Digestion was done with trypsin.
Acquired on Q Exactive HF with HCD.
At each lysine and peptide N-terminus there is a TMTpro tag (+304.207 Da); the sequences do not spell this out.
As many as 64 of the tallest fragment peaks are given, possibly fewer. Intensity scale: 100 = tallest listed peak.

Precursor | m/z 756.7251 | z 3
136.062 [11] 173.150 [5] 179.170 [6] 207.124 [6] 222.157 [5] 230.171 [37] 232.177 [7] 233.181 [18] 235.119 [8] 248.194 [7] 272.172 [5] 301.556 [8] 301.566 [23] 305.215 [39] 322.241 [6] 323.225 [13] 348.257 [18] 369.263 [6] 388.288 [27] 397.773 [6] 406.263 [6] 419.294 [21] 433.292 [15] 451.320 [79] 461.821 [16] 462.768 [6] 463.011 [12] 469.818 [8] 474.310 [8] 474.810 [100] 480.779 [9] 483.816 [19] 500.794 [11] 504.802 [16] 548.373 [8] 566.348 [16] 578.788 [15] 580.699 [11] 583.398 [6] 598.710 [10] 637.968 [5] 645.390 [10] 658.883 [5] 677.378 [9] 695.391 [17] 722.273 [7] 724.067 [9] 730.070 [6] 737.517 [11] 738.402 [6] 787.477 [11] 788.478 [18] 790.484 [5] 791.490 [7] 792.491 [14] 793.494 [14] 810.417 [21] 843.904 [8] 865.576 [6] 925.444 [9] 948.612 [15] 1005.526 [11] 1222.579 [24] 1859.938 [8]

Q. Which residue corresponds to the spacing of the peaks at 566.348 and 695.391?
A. Gap 129.043: glutamate (E), residue mass 129.043.

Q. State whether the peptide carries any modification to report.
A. Yes. To be listed: phosphorylation on T4.

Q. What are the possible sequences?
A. KGAT(+79.97)PAEDDEDK, probability 99%

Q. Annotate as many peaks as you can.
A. y(1) (451.320); y(2) (566.348); y(3) (695.391); y(4) (810.417); y(5) (925.444); y(8) (1222.579); b(1) (737.517); b(1)++ (369.263); b(2)++ (397.773); b(3) (865.576); b(3)++ (433.292); y(3)-H2O (677.378); b(4)-H3PO4 (948.612); b(4)-H3PO4++ (474.810); b(9)-H3PO4++ (738.402); parent-H3PO4+++ (724.067); intact tag (305.215)

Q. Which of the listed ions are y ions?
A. y1, y2, y3, y4, y5 and y8.

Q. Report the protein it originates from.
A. Elongation factor 1-delta (Eef1d, P57776), residues 144 to 155.

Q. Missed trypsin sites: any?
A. Cleavage was missed after K1, for a total of 1.

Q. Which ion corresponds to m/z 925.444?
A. The ion y(5) gives the peak at m/z 925.444; it corresponds to the last 5 residues (DDEDK), charge 1+.